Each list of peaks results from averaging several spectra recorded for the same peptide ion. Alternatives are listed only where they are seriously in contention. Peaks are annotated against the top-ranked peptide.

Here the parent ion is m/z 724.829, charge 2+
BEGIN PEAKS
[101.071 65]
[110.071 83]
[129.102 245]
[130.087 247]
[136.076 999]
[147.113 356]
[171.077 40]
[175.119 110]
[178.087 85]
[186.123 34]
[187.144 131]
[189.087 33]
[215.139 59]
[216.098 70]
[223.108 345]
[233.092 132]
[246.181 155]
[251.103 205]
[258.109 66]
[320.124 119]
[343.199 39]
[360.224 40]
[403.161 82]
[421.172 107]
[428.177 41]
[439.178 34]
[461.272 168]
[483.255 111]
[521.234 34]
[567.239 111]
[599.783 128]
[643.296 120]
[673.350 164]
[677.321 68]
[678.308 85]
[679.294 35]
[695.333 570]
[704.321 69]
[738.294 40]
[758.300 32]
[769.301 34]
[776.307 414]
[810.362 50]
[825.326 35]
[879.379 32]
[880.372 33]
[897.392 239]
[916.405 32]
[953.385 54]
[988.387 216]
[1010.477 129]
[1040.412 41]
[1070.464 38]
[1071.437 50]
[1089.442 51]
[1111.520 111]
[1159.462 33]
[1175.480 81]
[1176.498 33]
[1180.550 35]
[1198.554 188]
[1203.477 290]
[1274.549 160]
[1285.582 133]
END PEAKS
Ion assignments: 147.113 [y1 +K], 246.181 [y2 +V], 360.224 [y3 +N], 461.272 [y4 +T], 673.350 [y6 +PD], 810.362 [y7 +D(na)], 897.392 [y8 +S], 1010.477 [y9 +I], 1111.520 [y10 +T], 1198.554 [y11 +S], 599.783 [y11(2+)], 1285.582 [y12 +S], 643.296 [y12(2+)], 251.103 [b2 +YS], 439.178 [b4 +ST], 776.307 [b7 +ISD(na)], 988.387 [b9 +PD], 1089.442 [b10 +T], 1203.477 [b11 +N], 129.102 [y1-H2O], 130.087 [y1-NH3], 343.199 [y3-NH3], 879.379 [y8-H2O], 880.372 [y8-NH3], 1180.550 [y11-H2O], 233.092 [b2-H2O], 320.124 [b3-H2O], 421.172 [b4-H2O], 758.300 [b7-H2O], 223.108 [a2], 1175.480 [a11], 171.077 [internal ST-H2O], 187.144 [internal TI-CO], 189.087 [internal ST], 215.139 [internal TI], 216.098 [internal TN], 428.177 [internal PDTN], 136.076 [imm. Y], 1176.498 [a11 isotope]
Plausible peptides: {"YSSTISDPDTNVK + a sodium ion in place of a proton (+21.982 Da) (site open)": "99%"}
Protein: 2-oxoglutarate dehydrogenase E1 component (sucA, P0AFG3) | Protein positions: 76-88

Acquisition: The sample material stems from Escherichia coli. Spectra were acquired by HCD fragmentation.